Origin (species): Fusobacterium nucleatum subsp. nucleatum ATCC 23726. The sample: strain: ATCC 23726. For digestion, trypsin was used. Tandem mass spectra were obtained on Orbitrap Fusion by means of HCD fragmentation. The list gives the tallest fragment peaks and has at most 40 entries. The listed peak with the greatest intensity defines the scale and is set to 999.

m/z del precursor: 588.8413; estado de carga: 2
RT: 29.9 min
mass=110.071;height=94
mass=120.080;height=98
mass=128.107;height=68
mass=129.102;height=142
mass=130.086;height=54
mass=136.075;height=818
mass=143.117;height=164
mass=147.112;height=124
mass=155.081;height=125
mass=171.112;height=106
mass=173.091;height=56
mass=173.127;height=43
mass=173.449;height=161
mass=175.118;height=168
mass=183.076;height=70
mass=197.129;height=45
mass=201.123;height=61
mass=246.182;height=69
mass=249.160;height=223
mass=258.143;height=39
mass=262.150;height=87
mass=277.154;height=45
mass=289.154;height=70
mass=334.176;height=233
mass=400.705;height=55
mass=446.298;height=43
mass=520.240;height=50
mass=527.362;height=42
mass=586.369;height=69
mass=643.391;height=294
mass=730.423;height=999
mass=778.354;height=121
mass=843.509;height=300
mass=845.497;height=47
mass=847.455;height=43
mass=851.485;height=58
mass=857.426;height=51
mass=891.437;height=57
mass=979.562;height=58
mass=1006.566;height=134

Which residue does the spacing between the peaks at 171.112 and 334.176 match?
That is a gap of 163.064, so it matches tyrosine (Y) (residue mass 163.063).

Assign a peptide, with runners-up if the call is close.
GIYISGGGALLR
Match confidence: 0.99

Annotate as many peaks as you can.
y1 +R 175.12; y6 586.37; y7 +G 643.39; y8 +S 730.42; y9 +I 843.51; y10 +Y 1006.57; b2 +GI 171.11; b3 +Y 334.18; a2 143.12; internal IS-28 173.13; internal IS 201.12; internal IY-28 249.16; internal ISG 258.14; internal IY 277.15; immonium Y 136.08

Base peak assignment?
The m/z 730.423 peak is y8, meaning the last 8 residues (SGGGALLR), charge 1+.